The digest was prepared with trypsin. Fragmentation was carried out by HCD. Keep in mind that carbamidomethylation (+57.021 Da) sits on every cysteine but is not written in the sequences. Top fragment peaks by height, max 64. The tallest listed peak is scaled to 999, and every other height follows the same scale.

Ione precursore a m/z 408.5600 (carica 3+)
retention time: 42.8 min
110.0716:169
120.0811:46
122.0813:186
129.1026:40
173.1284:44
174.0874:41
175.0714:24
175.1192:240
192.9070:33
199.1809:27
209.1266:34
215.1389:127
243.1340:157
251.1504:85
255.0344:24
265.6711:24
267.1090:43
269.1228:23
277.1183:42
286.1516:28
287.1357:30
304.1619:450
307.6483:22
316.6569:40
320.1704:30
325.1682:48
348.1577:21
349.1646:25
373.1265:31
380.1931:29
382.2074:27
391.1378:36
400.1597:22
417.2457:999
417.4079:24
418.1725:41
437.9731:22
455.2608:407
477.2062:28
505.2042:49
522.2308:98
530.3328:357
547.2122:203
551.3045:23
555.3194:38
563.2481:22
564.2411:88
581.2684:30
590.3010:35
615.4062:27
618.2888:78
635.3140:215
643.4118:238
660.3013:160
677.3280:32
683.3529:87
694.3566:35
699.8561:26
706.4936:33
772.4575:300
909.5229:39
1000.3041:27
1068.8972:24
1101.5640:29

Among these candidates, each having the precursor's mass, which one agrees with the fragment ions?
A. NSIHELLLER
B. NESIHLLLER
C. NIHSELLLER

Answer A: NSIHELLLER. Ion types: b and y; matched: 13 for A, 10 for B and 11 for C.

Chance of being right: 0.90
Assigned peaks: 110.0716: imm. H; 174.0874: a2; 175.1192: y1; 209.1266: y3++; 215.1389: internal EL-CO; 243.1340: internal EL; 251.1504: internal IH; 265.6711: y4++; 267.1090: internal HE; 286.1516: y2-H2O; 287.1357: y2-NH3; 304.1619: y2; 380.1931: internal IHE; 417.2457: y3; 455.2608: y7++; 530.3328: y4; 555.3194: y9++; 564.2411: b5-NH3; 581.2684: b5; 643.4118: y5; 677.3280: b6-NH3; 694.3566: b6; 772.4575: y6; 909.5229: y7